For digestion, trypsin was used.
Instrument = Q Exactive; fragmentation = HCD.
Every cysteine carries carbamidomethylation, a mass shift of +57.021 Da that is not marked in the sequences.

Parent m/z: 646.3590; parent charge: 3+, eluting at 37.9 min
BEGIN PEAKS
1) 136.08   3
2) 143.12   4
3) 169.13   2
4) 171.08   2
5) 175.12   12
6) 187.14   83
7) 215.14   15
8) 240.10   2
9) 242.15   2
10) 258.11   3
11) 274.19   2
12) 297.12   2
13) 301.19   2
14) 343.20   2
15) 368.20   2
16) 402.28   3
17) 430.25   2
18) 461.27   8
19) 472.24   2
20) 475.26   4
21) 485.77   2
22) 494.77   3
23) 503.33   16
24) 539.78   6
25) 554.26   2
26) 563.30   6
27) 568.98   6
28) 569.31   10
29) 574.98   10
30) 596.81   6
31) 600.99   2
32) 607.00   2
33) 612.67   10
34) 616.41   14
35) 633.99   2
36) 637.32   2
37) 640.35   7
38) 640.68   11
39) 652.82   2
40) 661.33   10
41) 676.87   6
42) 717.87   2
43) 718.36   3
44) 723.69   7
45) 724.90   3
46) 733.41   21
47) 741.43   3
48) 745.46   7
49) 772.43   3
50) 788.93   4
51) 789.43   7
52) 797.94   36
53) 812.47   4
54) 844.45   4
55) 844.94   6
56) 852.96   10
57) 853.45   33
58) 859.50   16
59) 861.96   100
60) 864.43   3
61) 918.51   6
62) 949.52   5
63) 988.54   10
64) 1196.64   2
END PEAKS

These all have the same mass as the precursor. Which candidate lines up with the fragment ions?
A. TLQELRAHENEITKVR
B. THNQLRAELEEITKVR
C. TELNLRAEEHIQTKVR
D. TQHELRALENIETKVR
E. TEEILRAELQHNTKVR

A, i.e. TLQELRAHENEITKVR. Count of matched b and y ions: 28 for A, 10 for B, 6 for C, 15 for D and 6 for E.

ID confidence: 0.99
What each peak is:
y1: 175.12
a2: 187.14
b2: 215.14
internal QE-H2O: 240.10
internal LQ: 242.15
internal QE: 258.11
y2: 274.19
b3: 343.20
y3: 402.28
y7^2: 430.25
b4: 472.24
b8^2: 475.26
y8-H2O^2: 485.77
y8^2: 494.77
y4: 503.33
b9^2: 539.78
y9^2: 563.30
y14^3: 574.98
b10^2: 596.81
y15^3: 612.67
y5: 616.41
parent-H2O^3: 640.35
parent-NH3^3: 640.68
b11-NH3^2: 652.82
b11^2: 661.33
y11^2: 676.87
b12^2: 717.87
y12-NH3^2: 724.90
y12^2: 733.41
b6: 741.43
y6: 745.46
y13-H2O^2: 788.93
y13-NH3^2: 789.43
y13^2: 797.94
b7: 812.47
y14-H2O^2: 852.96
y14-NH3^2: 853.45
y7: 859.50
y14^2: 861.96
y15^2: 918.51
b8: 949.52
y8: 988.54
y10: 1196.64